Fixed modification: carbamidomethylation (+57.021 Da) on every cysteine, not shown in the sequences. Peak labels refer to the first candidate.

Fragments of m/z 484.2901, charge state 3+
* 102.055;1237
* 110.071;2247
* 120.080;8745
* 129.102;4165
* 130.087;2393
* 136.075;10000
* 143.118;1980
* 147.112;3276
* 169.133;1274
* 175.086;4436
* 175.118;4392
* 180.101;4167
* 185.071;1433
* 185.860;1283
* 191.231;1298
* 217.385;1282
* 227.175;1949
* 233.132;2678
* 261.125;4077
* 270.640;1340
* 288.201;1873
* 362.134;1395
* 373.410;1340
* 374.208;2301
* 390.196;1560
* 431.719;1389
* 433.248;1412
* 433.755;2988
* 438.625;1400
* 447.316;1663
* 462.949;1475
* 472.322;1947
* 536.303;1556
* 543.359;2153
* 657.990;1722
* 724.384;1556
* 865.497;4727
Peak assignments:
mz,ion
175.12,y1 +R
288.20,y2 +I
472.32,y4 +AL
543.36,y5 +A
865.50,y9
433.25,y9(2+)
261.13,b2 +IM(ox)
374.21,b3 +I
233.13,a2
110.07,immonium H
Potential peptides:
  IM(ox)ILVGAGHAALIR, probability 99%
Theoretical neutral mass: 1449.8490 Da | Mass error: -0.4 ppm | Share of listed intensity explained: 29% | Bond coverage: 7 of 13 | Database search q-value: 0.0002 | Source protein: TraB/GumN family protein (SAMN05444388_10698, A0A1M5PXR3) | Protein positions: 233-246 | Neutral mass: 1449.848 Da

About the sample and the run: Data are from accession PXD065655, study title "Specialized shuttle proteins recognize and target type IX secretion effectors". The sample was taken from Flavobacterium johnsoniae. Sample conditions: strain: CJ1827 (streptomycin-resistant derivative of ATCC 17061); material: cell lysate; medium: Casitone Yeast Extract (CYE); extract: anti-GFP co-immunoprecipitation after DSSO cross-linking. The digesting enzyme was trypsin. The mass spectrometer used for acquisition was Q Exactive Plus. Multiply charged fragments may be listed at their singly charged m/z, since the data were charge-deconvoluted.